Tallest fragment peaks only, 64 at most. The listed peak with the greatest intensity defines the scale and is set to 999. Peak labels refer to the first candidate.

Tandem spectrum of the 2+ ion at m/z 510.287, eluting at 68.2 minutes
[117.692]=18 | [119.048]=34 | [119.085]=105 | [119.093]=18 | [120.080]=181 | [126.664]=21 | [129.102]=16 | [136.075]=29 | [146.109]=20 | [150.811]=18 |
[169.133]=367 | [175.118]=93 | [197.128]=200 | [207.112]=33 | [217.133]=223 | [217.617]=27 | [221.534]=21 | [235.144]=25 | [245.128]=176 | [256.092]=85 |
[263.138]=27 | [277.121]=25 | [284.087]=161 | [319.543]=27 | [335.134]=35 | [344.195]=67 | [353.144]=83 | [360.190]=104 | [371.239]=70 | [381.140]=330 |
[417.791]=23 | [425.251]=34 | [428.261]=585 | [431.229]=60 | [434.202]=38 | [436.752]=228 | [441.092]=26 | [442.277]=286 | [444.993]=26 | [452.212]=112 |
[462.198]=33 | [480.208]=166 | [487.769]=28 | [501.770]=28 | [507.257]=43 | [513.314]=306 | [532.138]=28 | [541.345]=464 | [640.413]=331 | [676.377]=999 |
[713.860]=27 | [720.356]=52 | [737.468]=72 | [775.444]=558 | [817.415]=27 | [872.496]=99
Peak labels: 120.08 = Imm-F, 136.08 = Imm-Y, 169.13 = int PV-CO, 175.12 = y1, 197.13 = int PV, 217.13 = a2, 235.14 = int VY-CO, 245.13 = b2, 263.14 = int VY, 344.20 = b3, 360.19 = int PVY, 425.25 = y4-NH3, 431.23 = int PVYA, 436.75 = y8^2, 442.28 = y4, 501.77 = p-NH3^2, 507.26 = b4, 513.31 = y5, 676.38 = y6, 775.44 = y7, 872.50 = y8
Candidate: FPVYAPVAR
Conf.: 0.99
Modified residues: none | Chemical formula: C50H74N12O11 | Neutral mass: 1018.559 Da

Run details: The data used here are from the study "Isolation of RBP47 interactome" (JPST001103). Organism: Arabidopsis thaliana. Sample details: material: leaf; extract: anti-GFP immunoprecipitate, on-bead tryptic digest. The protease used was trypsin. For these measurements the instrument was LTQ Orbitrap.